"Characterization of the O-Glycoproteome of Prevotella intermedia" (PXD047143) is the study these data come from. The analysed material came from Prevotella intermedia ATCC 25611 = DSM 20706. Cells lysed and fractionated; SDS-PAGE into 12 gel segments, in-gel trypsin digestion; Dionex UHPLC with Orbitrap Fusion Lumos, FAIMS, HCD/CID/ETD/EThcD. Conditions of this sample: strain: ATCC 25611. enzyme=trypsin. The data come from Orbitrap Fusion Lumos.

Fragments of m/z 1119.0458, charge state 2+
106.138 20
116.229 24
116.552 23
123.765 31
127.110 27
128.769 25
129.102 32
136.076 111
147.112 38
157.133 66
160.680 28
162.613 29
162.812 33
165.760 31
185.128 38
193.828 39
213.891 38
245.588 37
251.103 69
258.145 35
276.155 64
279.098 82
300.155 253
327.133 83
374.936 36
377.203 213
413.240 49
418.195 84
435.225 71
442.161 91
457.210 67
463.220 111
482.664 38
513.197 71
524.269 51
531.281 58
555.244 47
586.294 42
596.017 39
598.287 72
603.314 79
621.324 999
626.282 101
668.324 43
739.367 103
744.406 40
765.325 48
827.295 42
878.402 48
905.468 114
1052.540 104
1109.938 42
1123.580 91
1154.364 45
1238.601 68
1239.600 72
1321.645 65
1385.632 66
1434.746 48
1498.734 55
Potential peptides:
1. ALDYYLLM[+15.9949]DAFGNIPFTEK [high]
PTMs: oxidation on M8; Monoisotopic mass: 2236.0762 Da; Precursor error: +0.4 ppm; Share of listed intensity explained: 74%; Backbone bonds with an ion: 15 of 18; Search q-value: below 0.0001; Order not fixed by the main ion series: A1-L2, G12-I14
What each peak is: 129.102 y1-H2O; 136.076 imm Y; 147.112 y1; 157.133 a2; 185.128 b2; 251.103 internal-DY-CO; 258.145 y2-H2O; 276.155 y2; 279.098 internal-DY; 300.155 b3; 327.133 internal-YY; 377.203 y3; 435.225 a4; 442.161 internal-DYY; 463.220 b4; 524.269 y4; 555.244 internal-LDYY; 598.287 a5; 603.314 y5-H2O; 621.324 y5; 626.282 b5; 739.367 b6; 905.468 y8; 1052.540 y9; 1123.580 y10; 1238.601 y11; 1239.600 y11 13C; 1321.645 y12-CH4SO; 1385.632 y12; 1498.734 y13